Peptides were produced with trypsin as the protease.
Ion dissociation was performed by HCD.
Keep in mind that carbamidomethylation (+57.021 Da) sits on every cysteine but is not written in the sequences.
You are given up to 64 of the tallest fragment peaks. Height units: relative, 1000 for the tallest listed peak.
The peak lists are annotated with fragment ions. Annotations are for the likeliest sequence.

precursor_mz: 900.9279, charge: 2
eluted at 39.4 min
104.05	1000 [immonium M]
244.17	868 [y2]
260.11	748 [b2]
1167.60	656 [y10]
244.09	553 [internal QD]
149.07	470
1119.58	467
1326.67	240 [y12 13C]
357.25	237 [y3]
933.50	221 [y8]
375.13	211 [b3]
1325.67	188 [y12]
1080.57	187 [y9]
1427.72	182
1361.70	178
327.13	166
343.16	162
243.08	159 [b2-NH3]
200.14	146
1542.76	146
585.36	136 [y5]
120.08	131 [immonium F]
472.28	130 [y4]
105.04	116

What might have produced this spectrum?
MQDTSASFGYQLDLPK [99%]

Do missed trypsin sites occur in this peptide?
None present.

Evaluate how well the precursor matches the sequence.
The m/z calculates to 900.9273, so the error is +0.7 ppm.

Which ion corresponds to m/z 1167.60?
m/z 1167.60, ion y10, the last 10 residues (SFGYQLDLPK), charge 1+.

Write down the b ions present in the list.
b2 and b3.